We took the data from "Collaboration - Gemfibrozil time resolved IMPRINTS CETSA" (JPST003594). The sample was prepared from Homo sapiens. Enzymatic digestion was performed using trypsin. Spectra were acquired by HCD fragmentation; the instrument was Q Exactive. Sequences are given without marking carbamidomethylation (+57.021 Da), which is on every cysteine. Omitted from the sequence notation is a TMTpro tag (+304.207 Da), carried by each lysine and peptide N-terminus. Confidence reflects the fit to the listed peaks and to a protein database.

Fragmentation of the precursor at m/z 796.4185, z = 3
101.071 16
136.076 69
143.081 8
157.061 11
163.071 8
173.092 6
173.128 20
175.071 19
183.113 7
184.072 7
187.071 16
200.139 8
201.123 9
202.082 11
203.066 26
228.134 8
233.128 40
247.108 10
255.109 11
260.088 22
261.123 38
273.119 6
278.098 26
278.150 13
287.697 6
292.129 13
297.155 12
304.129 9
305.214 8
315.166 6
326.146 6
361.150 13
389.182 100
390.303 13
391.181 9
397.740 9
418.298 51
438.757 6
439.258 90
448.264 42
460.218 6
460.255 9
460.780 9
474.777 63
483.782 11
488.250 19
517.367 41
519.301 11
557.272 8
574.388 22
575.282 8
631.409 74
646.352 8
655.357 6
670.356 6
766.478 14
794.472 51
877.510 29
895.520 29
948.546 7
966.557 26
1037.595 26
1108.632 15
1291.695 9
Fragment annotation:
mz,ion
418.298,b1 +I
517.367,b2 +V
631.409,b3 +N
794.472,b4 +Y
895.520,b5 +T
877.510,b5-H2O
390.303,a1
766.478,a4
326.146,int(THS)
136.076,immonium Y
305.214,intact tag
Best candidate: IVNYTPDM(ox)THSEVEK
Probability: 0.85
Competing matches: other (confidence 0.15)
Molecular formula: C92[13C]14H169N21[15N]4O34S; Monoisotopic mass: 2386.2336 Da; Precursor error: +0.0 ppm; Bonds covered: 5 of 14; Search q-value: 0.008; Source protein: Collagenase 3 (MMP13, P45452); Measured neutral mass: 2386.234 Da; Order taken from the database: P6-K15